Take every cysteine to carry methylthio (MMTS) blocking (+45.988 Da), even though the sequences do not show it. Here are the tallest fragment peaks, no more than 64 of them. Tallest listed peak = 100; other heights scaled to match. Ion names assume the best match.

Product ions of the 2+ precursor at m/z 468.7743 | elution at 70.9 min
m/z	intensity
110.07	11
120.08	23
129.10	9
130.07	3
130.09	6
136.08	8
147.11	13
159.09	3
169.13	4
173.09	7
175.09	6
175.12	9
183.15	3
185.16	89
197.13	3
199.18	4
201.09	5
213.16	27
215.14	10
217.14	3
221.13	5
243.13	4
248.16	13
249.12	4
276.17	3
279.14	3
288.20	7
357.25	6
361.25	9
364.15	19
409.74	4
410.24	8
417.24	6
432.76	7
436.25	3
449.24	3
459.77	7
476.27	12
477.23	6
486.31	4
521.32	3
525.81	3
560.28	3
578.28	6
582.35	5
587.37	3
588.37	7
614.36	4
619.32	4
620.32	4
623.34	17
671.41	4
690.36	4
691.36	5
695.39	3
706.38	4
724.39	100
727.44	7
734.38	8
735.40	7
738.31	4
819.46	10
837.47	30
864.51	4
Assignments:
- 724.39: y6
- 185.16: a2
- 837.47: y7
- 213.16: b2
- 120.08: imm. F
- 364.15: int TFD
- 623.34: y5
- 248.16: y2
- 147.11: y1
- 476.27: y4
- 215.14: int LT
- 819.46: y7-18
- 129.10: y1-18
- 361.25: y3
- 410.24: y7-18^2
- 459.77: p-18^2
- 130.09: y1-17
- 221.13: int TF-28
- 706.38: y6-18
- 249.12: int TF
- 197.13: int LT-18
Suggested sequence: VLTFDLTK
Reliability: almost certain
Could also be: none found
Modifications: none
Share of listed intensity explained: 67%
Bonds covered: 7 of 7
From protein: Structural maintenance of chromosomes protein 1A (Smc1a, Q9Z1M9)
Order taken from the database: none

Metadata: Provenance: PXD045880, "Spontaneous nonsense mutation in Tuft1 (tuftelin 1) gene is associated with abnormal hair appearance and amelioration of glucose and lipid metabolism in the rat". Sample from Rattus norvegicus. Recorded for this sample: strain: BXH6 recombinant inbred; material: liver; genotype: wild type. The protease used was trypsin. Tandem mass spectra were obtained on Orbitrap Exploris 480 by means of HCD fragmentation.